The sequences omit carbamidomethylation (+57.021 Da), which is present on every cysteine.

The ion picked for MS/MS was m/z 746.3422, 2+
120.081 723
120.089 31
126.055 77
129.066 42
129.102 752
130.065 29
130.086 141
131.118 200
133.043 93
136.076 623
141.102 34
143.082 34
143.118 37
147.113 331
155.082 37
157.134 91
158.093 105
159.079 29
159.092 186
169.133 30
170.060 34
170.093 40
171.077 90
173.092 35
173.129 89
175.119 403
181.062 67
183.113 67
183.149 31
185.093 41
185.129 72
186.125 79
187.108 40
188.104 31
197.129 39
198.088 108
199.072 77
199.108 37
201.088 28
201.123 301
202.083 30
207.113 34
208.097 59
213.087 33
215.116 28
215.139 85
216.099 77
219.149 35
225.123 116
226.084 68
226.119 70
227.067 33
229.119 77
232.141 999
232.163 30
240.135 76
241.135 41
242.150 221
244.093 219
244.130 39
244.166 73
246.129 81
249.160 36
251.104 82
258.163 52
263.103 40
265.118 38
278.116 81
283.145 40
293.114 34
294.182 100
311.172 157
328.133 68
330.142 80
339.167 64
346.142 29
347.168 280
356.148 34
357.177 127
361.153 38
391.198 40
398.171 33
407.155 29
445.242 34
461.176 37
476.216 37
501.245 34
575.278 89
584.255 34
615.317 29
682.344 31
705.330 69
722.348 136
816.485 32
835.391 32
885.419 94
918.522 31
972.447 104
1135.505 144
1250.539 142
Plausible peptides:
  IQDYSYFVEN(+0.98)GR: firm
Chemical formula: C67H94N16O23 | Calculated mass: 1490.6678 Da | Precursor mass error: +1.4 ppm | Matched intensity: 52% | Bonds covered: 10 of 11 | From protein: Conserved domain protein (TDE_0121, Q73RG7) | Protein positions: 312-323 | Taxon: Treponema denticola | Neutral mass: 1490.670 Da
Ion assignments: 120.081 [immonium F]; 136.076 [immonium Y]; 158.093 [y1-NH3]; 175.119 [y1]; 201.123 [int VE-CO]; 215.116 [y2-NH3]; 216.099 [int QD-CO]; 225.123 [b2-NH3]; 229.119 [int VE]; 232.141 [y2]; 242.150 [b2]; 244.093 [int QD]; 251.104 [int YS]; 330.142 [y3-NH3]; 339.167 [b3-H2O]; 347.168 [y3]; 357.177 [b3]; 398.171 [int SYF]; 407.155 [int QDY]; 476.216 [y4]; 575.278 [y5]; 705.330 [y6-NH3]; 722.348 [y6]; 885.419 [y7]; 972.447 [y8]; 1135.505 [y9]; 1250.539 [y10]

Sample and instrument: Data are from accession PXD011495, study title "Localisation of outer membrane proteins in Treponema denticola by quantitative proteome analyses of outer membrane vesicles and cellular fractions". This sample is of Treponema denticola ATCC 35405 origin. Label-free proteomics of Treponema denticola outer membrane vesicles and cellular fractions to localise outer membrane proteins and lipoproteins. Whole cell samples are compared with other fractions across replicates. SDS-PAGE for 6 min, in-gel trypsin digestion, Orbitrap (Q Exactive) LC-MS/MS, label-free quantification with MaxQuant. Digestion was done with trypsin. The peptide ions were fragmented by HCD; the mass spectrometer was Q Exactive.